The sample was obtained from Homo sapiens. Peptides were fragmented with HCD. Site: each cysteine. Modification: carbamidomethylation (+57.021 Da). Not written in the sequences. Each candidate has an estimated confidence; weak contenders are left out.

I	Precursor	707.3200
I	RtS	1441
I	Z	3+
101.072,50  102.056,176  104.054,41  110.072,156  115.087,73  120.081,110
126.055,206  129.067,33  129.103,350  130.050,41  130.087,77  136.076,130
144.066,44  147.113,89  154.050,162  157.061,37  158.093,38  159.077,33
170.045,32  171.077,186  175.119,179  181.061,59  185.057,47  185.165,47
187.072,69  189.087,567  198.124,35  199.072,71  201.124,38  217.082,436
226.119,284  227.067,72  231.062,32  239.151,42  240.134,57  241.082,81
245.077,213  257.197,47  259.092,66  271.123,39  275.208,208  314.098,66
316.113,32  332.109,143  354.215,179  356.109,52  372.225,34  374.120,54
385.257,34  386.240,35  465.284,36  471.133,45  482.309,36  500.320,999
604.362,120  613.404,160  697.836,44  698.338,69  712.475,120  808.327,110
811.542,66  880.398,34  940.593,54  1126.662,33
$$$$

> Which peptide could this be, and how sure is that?
1) SEDEEDDSSGEEVVIPQKK, probability 99%

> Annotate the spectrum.
101.072 Q immonium | 102.056 E immonium | 129.103 y1-H2O | 130.087 y1-NH3 | 147.113 y1 | 159.077 GE-CO internal | 187.072 GE internal | 189.087 a2 | 198.124 PQ-CO internal | 199.072 b2-H2O | 217.082 b2 | 226.119 PQ internal | 227.067 ED-H2O internal | 231.062 DD internal | 241.082 EE-H2O internal | 245.077 ED internal | 257.197 y2-H2O | 259.092 EE internal | 275.208 y2 | 314.098 b3-H2O | 316.113 GEE internal | 332.109 b3 | 354.215 PQK internal | 356.109 EDE-H2O internal | 374.120 EDE internal | 385.257 y3-H2O | 386.240 y3-NH3 | 482.309 y4-H2O | 500.320 y4 | 613.404 y5 | 712.475 y6 | 811.542 y7 | 940.593 y8

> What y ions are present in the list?
y1, y2, y4, y5, y6, y7 and y8.

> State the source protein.
Nucleolin (NCL, P19338), residues 34 to 52.

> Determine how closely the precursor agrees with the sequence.
Calculated m/z: 707.3220; error: -2.8 ppm.

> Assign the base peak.
The ion observed at m/z 500.320 is y4. It represents the last 4 residues (PQKK), charge 1+.